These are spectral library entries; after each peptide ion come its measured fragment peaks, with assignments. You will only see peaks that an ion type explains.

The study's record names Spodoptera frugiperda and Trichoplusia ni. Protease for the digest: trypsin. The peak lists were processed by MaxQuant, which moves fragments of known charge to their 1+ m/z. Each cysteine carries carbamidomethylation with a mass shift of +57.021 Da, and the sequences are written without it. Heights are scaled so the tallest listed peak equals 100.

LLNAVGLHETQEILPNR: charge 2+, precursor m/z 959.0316
175.118	10	y1
341.217	12	b3
386.214	38	y3
412.256	19	b4
618.828	15	y10^2
970.535	31	y8
1099.568	19	y9
1236.640	61	y10
1406.743	100	y12
Match probability: 99%

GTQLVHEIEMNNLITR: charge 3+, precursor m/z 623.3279
141.066	18	b2-18
159.077	21	b2
175.119	68	y1
242.150	20	int. QL
276.167	27	y2
287.139	21	b3
374.193	21	b7-18^2
389.251	72	y3
502.336	41	y4
616.375	36	y5
685.352	30	y11^2
730.421	86	y6
765.388	33	b7
861.464	83	y7
878.474	26	b8
990.495	28	y8
1007.511	100	b9
1103.594	47	y9
Match probability: 99%

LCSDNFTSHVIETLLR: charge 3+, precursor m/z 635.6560
120.081	4	immonium F
133.043	5	immonium C(cam)
175.119	7	y1
246.127	10	a2
274.122	13	b2
317.108	7	int. SDN
502.336	10	y4
631.379	23	y5
744.462	46	y6
807.420	6	y14-18^2
843.533	39	y7
980.589	35	y8
1067.622	37	y9
1168.670	50	y10
1315.736	20	y11
1429.782	28	y12
1544.799	19	y13
1614.818	13	y14-17
1631.840	100	y14
1774.839	18	y15-17
1791.866	57	y15
Match probability: 99%

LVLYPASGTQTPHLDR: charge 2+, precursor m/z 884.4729
136.075	2	immonium Y
185.165	5	a2
213.160	26	b2
326.245	19	b3
637.347	8	y5
967.493	4	y8
1024.518	3	y9
1111.549	12	y10
1182.585	4	y11
1261.618	4	y12-18
1279.645	100	y12
1442.705	8	y13
1555.767	3	y14
Match probability: 99%